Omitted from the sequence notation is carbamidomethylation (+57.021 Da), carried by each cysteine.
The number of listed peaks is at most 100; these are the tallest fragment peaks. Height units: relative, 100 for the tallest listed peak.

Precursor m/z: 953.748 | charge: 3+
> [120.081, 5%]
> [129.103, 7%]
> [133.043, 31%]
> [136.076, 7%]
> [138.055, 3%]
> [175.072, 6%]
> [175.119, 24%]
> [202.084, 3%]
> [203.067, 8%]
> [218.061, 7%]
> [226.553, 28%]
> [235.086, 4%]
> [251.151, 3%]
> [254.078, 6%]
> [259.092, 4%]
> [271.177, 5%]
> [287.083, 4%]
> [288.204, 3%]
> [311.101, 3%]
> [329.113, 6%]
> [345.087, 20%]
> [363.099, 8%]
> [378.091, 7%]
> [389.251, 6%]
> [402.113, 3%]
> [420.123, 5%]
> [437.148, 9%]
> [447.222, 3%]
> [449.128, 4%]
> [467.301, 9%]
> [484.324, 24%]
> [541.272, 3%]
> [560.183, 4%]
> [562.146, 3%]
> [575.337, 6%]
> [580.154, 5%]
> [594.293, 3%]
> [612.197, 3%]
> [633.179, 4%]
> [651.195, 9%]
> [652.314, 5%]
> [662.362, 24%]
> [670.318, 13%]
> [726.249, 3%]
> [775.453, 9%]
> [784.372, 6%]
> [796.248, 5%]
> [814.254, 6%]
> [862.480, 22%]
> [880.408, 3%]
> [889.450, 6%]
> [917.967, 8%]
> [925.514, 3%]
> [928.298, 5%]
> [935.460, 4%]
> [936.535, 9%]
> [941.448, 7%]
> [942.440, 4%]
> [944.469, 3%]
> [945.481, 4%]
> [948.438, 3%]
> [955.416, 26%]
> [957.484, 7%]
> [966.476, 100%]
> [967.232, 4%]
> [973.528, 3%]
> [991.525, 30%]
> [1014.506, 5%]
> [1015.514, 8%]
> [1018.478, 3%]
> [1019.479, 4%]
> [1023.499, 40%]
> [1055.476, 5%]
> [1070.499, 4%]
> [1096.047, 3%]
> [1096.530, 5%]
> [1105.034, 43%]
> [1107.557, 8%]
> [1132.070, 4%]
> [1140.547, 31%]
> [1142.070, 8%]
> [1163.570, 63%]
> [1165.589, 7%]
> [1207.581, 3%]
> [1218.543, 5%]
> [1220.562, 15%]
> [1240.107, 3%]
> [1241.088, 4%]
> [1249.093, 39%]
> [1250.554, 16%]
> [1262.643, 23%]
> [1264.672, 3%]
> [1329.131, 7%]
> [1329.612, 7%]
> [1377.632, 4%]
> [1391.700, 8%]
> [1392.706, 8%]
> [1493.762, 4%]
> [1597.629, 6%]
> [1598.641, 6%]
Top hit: DSCGCAYNPGRETEVGDESISWTIR (99%)
Chemical formula: C117H179N35O45S2
Calculated monoisotopic mass: 2858.2236 Da
Bonds covered: 20 of 24
From protein: Phosphoesterase (Ferpe_0263, H9UA66)
Protein positions: 73-97
Protein's organism: Fervidobacterium pennivorans
Measured neutral mass: 2858.222 Da
Stretches of unproven order: D1-S2, R11-T13, G16-D17
Peak assignments: 175.119: y1+ +R, 288.204: y2+ +I, 389.251: y3+ +T, 575.337: y4+ +W, 662.362: y5+ +S, 775.453: y6+ +I, 862.480: y7+ +S, 991.525: y8+ +E, 1163.570: y10+ +GD, 1262.643: y11+ +V, 1391.700: y12+ +E, 889.450: y15++ +RET, 917.967: y16++ +G, 966.476: y17++ +P, 1023.499: y18++ +N, 1105.034: y19++ +Y, 1140.547: y20++ +A, 1220.562: y21++ +C, 1249.093: y22++ +G, 203.067: b2+ +DS, 363.099: b3+ +C, 420.123: b4+ +G, 580.154: b5+ +C, 651.195: b6+ +A, 814.254: b7+ +Y, 928.298: b8+ +N, 1597.629: b14+, 271.177: y2-NH3+, 973.528: y8-H2O+, 957.484: y17-H2O++, 1014.506: y18-H2O++, 1096.047: y19-H2O++, 1096.530: y19-NH3++, 345.087: b3-H2O+, 402.113: b4-H2O+, 562.146: b5-H2O+, 633.179: b6-H2O+, 796.248: b7-H2O+, 175.072: a2+, 218.061: int(CG), 378.091: int(CGC), 449.128: int(CGCA), 541.272: int(PGRET), 670.318: int(PGRETE), 133.043: immonium C(cam), 136.076: immonium Y, 1392.706: y12+ isotope, 1598.641: b14+ isotope

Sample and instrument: organism=Fervidobacterium pennivorans DSM 9078. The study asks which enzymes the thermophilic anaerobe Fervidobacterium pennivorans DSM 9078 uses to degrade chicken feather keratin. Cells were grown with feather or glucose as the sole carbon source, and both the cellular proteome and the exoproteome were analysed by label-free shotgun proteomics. Digested with trypsin. The mass spectrometer used for acquisition was Orbitrap Exploris 480.